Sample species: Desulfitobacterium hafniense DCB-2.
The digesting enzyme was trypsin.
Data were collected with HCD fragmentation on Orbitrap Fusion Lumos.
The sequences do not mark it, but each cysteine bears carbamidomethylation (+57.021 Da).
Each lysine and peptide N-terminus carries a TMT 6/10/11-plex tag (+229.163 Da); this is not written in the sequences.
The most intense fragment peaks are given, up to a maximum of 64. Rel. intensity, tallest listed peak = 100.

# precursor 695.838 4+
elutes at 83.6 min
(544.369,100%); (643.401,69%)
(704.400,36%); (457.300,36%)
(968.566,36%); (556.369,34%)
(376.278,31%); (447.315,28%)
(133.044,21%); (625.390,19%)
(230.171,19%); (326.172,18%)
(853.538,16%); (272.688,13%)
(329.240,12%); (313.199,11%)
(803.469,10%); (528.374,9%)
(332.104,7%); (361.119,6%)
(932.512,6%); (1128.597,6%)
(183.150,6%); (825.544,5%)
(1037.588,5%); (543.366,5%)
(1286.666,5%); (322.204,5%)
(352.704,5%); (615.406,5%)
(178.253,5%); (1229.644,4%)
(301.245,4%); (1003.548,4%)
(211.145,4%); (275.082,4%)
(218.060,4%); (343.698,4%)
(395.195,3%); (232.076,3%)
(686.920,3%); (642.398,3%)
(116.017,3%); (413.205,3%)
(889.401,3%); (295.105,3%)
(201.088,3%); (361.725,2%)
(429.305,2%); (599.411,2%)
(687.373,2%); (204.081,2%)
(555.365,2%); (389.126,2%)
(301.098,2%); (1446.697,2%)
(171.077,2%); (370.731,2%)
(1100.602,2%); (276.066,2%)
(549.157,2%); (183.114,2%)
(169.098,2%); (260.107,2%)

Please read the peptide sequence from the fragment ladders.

The 4+ precursor ion, m/z 695.838, has neutral mass 2779.323 Da.

y ladder, read from the C-terminal end, beginning with water plus a proton (19.018):
y1 376.278: +357.260 = K(+229.16)
y2 447.315: +71.037 = A
y3 544.369: +97.054 = P
y4 704.400: +160.031 = C(+57.02)
y5 803.469: +99.069 = V
y6 932.512: +129.043 = E
y7 1003.548: +71.036 = A
Remainder from the last y ion to MH+: 1776.78 = residues not identified by this step

In the b series, reading runs from the N-terminus and begins at a proton (1.007):
b1 329.240: +328.233 = V with the terminal +229.16
b2 457.300: +128.060 = Q
b3 556.369: +99.069 = V
b4 643.401: +87.032 = S
b6 853.538: +210.137 = a gap consistent with L/I + P
b7 968.566: +115.028 = D
b8 1128.597: +160.031 = C(+57.02)
b9 1229.644: +101.047 = T
b10 1286.666: +57.022 = G
b11 1446.697: +160.031 = C(+57.02)

Joining the ladders at b 1446.697 and y 1003.548: 331.09 = residues not identified by this step

Putting the steps together: VQVS[210.137]DCTGC[331.09]AEVCPAK. This is not a full sequence.

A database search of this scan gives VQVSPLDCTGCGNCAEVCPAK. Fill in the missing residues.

210.137: PL, 210.137 by calculation
331.09: GNC(cam), 331.095 by calculation
Whole peptide: calculated 2779.317 Da, measured 2779.323.

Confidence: secure
Fragment matches:
376.278: y1 +K
447.315: y2 +A
544.369: y3 +P
272.688: y3^2
704.400: y4 +C
352.704: y4^2
803.469: y5 +V
932.512: y6 +E
1003.548: y7 +A
329.240: b1 +V
457.300: b2 +Q
556.369: b3 +V
643.401: b4 +S
853.538: b6 +PL
968.566: b7 +D
1128.597: b8 +C
1229.644: b9 +T
1286.666: b10 +G
1446.697: b11 +C
687.373: y4-NH3
625.390: b4-H2O
301.245: a1
429.305: a2
528.374: a3
615.406: a4
825.544: a6
1100.602: a8
169.098: PA internal
183.150: PL-CO internal
201.088: AE internal
204.081: CA-CO internal
211.145: PL internal
218.060: GC internal
232.076: CA internal
260.107: VC internal
275.082: NC internal
276.066: DC internal
326.172: PLD internal
332.104: CGN internal
361.119: CAE internal
389.126: GCGN internal
413.205: SPLD internal
133.044: C(cam) immonium
230.171: whole tag